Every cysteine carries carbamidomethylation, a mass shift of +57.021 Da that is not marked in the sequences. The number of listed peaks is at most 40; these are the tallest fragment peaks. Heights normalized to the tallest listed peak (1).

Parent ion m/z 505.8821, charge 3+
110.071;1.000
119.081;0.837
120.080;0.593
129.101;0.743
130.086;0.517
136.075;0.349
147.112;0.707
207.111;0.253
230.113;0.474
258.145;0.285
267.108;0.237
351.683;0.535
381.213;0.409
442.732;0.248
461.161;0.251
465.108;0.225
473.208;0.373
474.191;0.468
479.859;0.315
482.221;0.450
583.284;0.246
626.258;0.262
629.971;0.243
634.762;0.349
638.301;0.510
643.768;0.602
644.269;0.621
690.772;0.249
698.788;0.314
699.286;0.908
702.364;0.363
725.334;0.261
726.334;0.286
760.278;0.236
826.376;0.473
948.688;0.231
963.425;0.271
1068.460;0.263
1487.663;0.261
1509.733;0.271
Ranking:
- TQCYHTSPCSFK (99%)
Mods: only the fixed ones
Molecular formula: C64H94N18O21S2
Calculated monoisotopic mass: 1514.6282 Da
Error: -2.5 ppm
Share of listed intensity explained: 62%
Backbone bonds with an ion: 7 of 11
Precursor neutral mass: 1514.624 Da
Order taken from the database: T1-Q2, C3-Y4, P8-C9, S10-F11
Fragment assignments: 110.071 (Imm-H) | 120.080 (Imm-F) | 129.101 (y1-H2O) | 130.086 (y1-NH3) | 136.075 (Imm-Y) | 147.112 (y1) | 230.113 (b2) | 381.213 (y3) | 461.161 (int CYH) | 473.208 (y8-H2O^2) | 482.221 (y8^2) | 634.762 (y10-H2O^2) | 638.301 (y5) | 643.768 (y10^2) | 644.269 (y10^2 M+1) | 698.788 (y11-H2O^2) | 699.286 (y11-NH3^2) | 725.334 (y6) | 826.376 (y7) | 963.425 (y8)

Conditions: Experimental condition: run type: standard. Fragmentation used: HCD. No biological sample was used; the peptides were synthesised.